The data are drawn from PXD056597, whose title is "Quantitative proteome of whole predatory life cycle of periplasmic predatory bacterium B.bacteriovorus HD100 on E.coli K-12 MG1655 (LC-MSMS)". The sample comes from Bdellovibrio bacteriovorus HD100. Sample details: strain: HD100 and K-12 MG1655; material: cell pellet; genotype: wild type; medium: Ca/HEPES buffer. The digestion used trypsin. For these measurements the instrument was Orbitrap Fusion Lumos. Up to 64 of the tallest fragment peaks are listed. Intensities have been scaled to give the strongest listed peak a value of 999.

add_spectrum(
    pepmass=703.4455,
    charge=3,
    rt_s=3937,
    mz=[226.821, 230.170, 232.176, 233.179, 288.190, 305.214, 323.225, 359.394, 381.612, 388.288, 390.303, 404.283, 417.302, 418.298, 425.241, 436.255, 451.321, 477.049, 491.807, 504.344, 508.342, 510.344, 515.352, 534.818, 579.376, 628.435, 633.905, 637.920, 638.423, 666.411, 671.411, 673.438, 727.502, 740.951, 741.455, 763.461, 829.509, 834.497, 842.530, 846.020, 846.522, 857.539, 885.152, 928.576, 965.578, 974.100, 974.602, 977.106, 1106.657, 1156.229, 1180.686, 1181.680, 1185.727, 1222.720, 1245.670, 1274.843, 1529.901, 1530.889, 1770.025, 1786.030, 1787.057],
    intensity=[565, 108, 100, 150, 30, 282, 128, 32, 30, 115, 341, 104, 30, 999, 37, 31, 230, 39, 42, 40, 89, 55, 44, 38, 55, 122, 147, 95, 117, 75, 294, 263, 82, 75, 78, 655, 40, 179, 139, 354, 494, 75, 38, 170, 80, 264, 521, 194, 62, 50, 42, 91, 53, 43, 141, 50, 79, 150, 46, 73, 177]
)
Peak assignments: y_1 +K(tmtpro) = 451.321, y_2 +Q = 579.376, y_3 +S = 666.411, y_4 +P = 763.461, y_5 +A = 834.497, y_6++ +K(tmtpro) = 633.905, y_8++ +VD = 740.951, y_10++ +PI = 846.020, b_1 +(tmtpro)-L = 418.298, b_2 +P = 515.352, b_3 +I = 628.435, b_4 +V = 727.502, b_5 +D = 842.530, b_6 +K(tmtpro) = 1274.843, b_6++ = 637.920, b_7++ +A = 673.438, b_10++ +PSQ = 829.509, a_1 = 390.303, internal PIVD = 425.241, internal K(tmtpro)A = 504.344, internal PIVDK(tmtpro) = 857.539, internal PIVDK(tmtpro)A = 928.576, tag ion = 305.214, b_6++ isotope = 638.423, y_8++ isotope = 741.455, y_10++ isotope = 846.522
Candidate sequences:
- (tmtpro)-LPIVDK(tmtpro)APSQK(tmtpro) 0.99
Modified residues: a TMTpro tag on the N-terminus, a TMTpro tag on K6 and a TMTpro tag on K11
Formula: C78[13C]21H169N17[15N]6O25
Calculated monoisotopic mass: 2107.3187 Da
Precursor error: -1.9 ppm
Bonds covered: 10 of 10
Protein match: Putative arsenate reductase (Bd0355, Q6MQV1)
Protein's organism: Bdellovibrio bacteriovorus